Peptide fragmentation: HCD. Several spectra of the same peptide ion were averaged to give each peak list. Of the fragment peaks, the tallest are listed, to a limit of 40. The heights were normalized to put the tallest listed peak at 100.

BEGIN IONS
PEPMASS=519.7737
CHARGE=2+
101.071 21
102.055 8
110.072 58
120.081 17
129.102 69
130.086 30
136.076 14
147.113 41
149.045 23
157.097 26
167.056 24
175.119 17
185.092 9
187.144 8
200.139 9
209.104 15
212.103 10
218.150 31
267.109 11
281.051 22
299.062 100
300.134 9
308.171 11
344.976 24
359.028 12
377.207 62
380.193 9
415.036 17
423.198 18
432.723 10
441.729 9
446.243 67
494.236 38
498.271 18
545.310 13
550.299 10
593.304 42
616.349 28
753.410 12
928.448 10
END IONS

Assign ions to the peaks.
147.113: y1+; 218.150: y2+; 446.243: y4+; 545.310: y5+; 616.349: y6+; 753.410: y7+; 377.207: y7++; 441.729: y8++; 157.097: b1+; 423.198: b3+; 494.236: b4+; 593.304: b5+; 130.086: y1-NH3+; 200.139: y2-H2O+; 432.723: y8-H2O++; 129.102: a1+; 209.104: int. HA; 267.109: int. EH; 300.134: int. PMA; 308.171: int. HAV; 102.055: imm. E; 110.072: imm. H

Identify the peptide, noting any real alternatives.
[Carbamyl]-LEHAVPMAK, very high, 99%